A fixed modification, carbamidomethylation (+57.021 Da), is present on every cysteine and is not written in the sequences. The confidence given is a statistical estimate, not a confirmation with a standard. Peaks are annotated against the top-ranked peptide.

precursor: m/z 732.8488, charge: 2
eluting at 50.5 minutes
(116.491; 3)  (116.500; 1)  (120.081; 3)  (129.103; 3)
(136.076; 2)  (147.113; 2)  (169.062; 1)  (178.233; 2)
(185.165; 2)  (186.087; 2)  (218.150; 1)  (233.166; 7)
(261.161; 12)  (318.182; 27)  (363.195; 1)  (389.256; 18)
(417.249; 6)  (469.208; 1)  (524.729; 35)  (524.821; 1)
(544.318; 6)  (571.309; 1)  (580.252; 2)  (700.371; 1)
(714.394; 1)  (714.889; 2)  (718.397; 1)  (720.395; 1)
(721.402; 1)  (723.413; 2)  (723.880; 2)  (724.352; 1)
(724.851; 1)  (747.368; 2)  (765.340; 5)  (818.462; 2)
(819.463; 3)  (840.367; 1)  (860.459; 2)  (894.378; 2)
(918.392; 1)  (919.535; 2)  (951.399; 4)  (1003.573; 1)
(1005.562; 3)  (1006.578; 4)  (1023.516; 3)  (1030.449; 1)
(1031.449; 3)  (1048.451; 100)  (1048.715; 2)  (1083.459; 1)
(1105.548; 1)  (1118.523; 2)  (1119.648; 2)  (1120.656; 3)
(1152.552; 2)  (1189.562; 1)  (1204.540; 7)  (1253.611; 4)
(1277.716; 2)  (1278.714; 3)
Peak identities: 1048.451 -> y10, 524.729 -> y10(2+), 318.182 -> b3, 389.256 -> a4, 261.161 -> b2, 233.166 -> a2, 1204.540 -> y12, 417.249 -> b4, 765.340 -> y7, 951.399 -> y9, 120.081 -> imm(F), 186.087 -> internal GQ, 894.378 -> y8, 580.252 -> y5, 1030.449 -> y10-H2O, 469.208 -> internal PGEGQ, 700.371 -> b7
Shortlist:
1. FLGVPGEGQGCTSR | 0.99
Formula: C61H97N19O21S; Precursor mass error: +0.2 ppm; Observed mass: 1463.683 Da; Peptide ends: one end was not made by the enzyme; Residues the ladder does not order: F1-L2, G8-Q9, G10-R14

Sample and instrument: Digestion: trypsin. The fragmentation method was HCD, and the measurements were made on Orbitrap Fusion Lumos.